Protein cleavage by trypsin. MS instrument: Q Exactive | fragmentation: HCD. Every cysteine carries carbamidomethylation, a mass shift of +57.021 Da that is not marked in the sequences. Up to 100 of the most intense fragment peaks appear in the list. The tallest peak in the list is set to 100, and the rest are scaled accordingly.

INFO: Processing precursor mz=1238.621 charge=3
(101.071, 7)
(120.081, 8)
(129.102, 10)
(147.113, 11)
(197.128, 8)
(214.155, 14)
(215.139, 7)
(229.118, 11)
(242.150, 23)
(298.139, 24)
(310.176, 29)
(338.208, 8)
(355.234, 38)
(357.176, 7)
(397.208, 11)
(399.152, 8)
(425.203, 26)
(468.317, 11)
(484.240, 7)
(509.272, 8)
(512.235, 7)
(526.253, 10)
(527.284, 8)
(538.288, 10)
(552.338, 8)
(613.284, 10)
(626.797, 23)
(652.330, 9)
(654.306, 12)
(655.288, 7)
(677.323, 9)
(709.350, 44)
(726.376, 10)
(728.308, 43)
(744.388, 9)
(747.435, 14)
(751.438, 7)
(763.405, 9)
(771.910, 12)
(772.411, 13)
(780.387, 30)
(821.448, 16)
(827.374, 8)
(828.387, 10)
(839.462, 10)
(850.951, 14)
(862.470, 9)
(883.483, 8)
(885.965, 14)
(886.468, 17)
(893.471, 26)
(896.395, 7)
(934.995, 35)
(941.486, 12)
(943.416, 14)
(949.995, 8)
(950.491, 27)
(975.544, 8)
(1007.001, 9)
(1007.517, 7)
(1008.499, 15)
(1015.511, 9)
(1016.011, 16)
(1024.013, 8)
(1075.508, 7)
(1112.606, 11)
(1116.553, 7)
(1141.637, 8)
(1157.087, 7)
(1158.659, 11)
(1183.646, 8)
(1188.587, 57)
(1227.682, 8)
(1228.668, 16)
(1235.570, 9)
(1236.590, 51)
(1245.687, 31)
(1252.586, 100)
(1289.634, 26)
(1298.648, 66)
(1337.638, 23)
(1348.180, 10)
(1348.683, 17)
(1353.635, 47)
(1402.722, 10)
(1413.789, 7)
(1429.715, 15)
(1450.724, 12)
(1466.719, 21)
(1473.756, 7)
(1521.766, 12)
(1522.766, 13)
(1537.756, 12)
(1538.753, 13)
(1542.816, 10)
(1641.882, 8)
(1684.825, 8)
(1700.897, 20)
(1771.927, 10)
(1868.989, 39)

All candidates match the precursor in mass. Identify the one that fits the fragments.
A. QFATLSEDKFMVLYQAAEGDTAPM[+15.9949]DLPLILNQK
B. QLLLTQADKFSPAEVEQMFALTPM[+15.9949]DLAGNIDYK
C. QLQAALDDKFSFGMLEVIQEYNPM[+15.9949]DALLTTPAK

It is B, QLLLTQADKFSPAEVEQMFALTPM[+15.9949]DLAGNIDYK.

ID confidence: 0.99
Marked peaks: y11+ = 1252.586 | y11-CH4SO+ = 1188.587 | y12+ = 1353.635 | y6+ = 709.350 | b3+ = 355.234 | b11+ = 1245.687 | y7+ = 780.387 | y2+ = 310.176 | y12-CH4SO+ = 1289.634 | y8+ = 893.471 | y3+ = 425.203 | int. PAE = 298.139 | b2+ = 242.150 | y11++ = 626.797 | y13+ = 1466.719 | b16++ 13C = 886.468 | b15++ = 821.448 | b18++ 13C = 1016.011 | y9+ = 1008.499 | a2+ = 214.155 | b16++ = 885.965 | b14++ 13C = 772.411 | y14+ 13C = 1538.753 | b28-H2O++ = 1522.766 | b14++ = 771.910 | y14+ = 1537.756 | int. PAEVEQ = 654.306 | b17-NH3++ = 941.486 | y1+ = 147.113 | b4+ = 468.317 | b10+ = 1158.659 | int. PAEV = 397.208 | int. EV = 229.118 | b14+ = 1542.816 | y4+ = 538.288 | y1-H2O+ = 129.102 | y13-CH4SO+ = 1402.722 | int. PAEVE = 526.253 | y12++ = 677.323 | y5+ = 652.330 | b14-NH3++ = 763.405 | b18-NH3++ = 1007.001 | y11-NH3+ = 1235.570 | b18++ = 1015.511 | immonium F = 120.081 | b17++ = 949.995 | b5-NH3+ = 552.338 | b15+ = 1641.882 | b11-H2O+ = 1227.682 | b3-NH3+ = 338.208 | y15+ = 1684.825 | b8+ = 883.483 | int. LT-H2O = 197.128 | int. VEQ = 357.176 | b7-NH3+ = 751.438 | a1+ = 101.071 | int. LT = 215.139 | y14-CH4SO+ = 1473.756